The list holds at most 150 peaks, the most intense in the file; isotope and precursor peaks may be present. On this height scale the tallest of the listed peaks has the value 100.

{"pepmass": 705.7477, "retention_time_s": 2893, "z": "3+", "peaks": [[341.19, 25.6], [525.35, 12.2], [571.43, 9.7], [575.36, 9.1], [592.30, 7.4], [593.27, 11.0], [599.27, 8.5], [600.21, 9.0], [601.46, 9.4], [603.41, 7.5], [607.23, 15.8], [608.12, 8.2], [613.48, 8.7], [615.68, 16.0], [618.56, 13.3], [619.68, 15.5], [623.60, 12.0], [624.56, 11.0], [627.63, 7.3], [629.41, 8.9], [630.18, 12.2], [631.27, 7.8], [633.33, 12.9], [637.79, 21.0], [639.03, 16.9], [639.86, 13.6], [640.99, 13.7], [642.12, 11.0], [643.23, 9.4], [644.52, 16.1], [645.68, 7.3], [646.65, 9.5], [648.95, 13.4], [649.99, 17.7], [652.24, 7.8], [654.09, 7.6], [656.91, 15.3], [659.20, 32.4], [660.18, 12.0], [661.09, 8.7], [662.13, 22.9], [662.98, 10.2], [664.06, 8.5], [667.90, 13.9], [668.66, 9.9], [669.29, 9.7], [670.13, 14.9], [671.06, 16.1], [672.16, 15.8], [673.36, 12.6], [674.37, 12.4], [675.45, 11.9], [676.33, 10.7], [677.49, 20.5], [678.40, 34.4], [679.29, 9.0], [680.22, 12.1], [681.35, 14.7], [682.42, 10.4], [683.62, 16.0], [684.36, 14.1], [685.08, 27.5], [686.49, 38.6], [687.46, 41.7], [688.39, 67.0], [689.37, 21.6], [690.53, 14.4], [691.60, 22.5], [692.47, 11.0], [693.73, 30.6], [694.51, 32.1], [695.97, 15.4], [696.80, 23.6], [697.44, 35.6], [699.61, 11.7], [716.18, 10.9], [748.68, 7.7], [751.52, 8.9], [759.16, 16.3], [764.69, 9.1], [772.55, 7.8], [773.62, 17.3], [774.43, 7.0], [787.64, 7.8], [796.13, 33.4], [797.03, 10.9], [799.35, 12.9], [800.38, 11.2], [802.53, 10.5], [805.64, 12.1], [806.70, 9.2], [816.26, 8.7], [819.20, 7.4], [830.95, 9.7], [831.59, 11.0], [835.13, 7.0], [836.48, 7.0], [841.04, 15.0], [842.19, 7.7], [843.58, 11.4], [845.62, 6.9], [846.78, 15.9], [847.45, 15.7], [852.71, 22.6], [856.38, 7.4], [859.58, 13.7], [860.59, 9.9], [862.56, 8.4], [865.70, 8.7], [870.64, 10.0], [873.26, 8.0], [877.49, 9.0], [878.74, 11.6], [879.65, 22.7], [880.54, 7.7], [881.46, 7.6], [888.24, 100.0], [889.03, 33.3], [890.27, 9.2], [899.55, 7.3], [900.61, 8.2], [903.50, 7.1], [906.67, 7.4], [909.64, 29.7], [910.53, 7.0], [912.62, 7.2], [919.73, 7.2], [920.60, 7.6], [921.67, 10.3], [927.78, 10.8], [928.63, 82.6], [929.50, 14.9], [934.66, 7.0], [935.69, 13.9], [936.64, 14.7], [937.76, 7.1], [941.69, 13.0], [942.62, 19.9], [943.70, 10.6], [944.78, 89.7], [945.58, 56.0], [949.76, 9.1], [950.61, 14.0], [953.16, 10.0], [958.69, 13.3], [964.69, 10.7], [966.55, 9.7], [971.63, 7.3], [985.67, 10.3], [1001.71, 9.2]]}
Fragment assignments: 599.27 is y6; 686.49 is y7; 799.35 is y8; 912.62 is y9; 796.13 is y16 2+; 852.71 is y17 2+; 944.78 is y19 2+; 525.35 is b5; 659.20 is b13 2+; 759.16 is b15 2+; 859.58 is b17 2+; 341.19 is y3 or b3; 888.24 is y18 2+ or b18 2+
Rank 1: NLLALPRPSALGILSNSGPPK
Estimated confidence: confident
Other contenders: none close
Modifications: none | Precursor mass error: +0.0 ppm | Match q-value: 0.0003

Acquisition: Experimental condition: run type: standard; material: synthetic tryptic peptide pool. Run on Orbitrap Fusion ETD, fragmented with CID. MS2 resolution: low (0.5 m/z tolerance). These are synthetic peptides, not a digest.